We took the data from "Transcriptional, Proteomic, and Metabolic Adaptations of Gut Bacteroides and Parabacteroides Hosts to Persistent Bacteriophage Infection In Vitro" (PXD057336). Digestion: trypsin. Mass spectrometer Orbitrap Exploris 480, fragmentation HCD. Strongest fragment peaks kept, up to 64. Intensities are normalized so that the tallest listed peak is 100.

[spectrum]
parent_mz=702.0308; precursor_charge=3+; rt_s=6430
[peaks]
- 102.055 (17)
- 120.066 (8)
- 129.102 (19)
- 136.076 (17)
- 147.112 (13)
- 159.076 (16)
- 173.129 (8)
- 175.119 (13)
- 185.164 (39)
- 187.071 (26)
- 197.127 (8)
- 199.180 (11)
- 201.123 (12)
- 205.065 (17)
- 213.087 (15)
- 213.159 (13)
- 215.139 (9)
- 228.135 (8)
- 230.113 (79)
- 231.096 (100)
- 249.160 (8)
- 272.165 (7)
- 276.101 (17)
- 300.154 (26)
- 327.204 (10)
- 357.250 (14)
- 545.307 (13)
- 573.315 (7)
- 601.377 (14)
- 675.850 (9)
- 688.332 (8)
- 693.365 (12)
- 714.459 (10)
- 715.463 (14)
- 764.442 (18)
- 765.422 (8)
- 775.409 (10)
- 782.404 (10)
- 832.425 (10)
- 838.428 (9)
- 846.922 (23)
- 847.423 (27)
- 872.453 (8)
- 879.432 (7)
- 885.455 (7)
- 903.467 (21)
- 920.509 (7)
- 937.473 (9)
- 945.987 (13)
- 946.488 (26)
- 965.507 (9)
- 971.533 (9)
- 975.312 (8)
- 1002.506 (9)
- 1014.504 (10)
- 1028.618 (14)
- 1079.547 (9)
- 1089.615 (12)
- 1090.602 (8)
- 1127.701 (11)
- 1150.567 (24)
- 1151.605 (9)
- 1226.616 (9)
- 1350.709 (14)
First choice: VINLDKDSEPDIYNAIKR as its M+1 isotope
Match confidence: 0.60
Fragment annotation:
- imm E, 102.055
- imm Y, 136.076
- y1, 175.119
- a2, 185.164
- b2, 213.159
- b3, 327.204
- y9(2+), 545.307
- y5, 601.377
- y6, 764.442
- y14(2+), 832.425
- b8, 885.455
- y16-17(2+), 937.473
- y16(2+), 945.987
- y16(2+) M+1, 946.488
- y17(2+), 1002.506
- b9, 1014.504
- y9, 1089.615